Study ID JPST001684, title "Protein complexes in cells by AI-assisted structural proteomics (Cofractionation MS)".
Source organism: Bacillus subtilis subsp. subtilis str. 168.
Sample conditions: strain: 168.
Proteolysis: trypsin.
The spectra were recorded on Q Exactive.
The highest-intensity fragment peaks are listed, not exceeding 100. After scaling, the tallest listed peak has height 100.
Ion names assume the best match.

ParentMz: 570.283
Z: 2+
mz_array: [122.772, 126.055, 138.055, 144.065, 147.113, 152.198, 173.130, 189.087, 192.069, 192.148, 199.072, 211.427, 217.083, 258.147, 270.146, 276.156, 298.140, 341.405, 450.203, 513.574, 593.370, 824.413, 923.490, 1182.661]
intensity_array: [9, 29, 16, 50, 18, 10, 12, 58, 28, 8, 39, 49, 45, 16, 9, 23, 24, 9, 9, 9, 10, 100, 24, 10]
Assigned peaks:
m/z 147.113: y1
m/z 189.087: a2
m/z 199.072: b2-H2O
m/z 217.083: b2
m/z 258.147: y2-H2O
m/z 276.156: y2
m/z 298.140: b3-H2O
m/z 450.203: internal GTQY
m/z 824.413: y7
m/z 923.490: y8
Peptide candidates:
1) DTVGTQYVEK (prob. 0.90)
Modifications: none; Formula: C49H78N12O19; Backbone bonds with an ion: 4 of 9; Species: Bacillus subtilis; Measured neutral mass: 1138.551 Da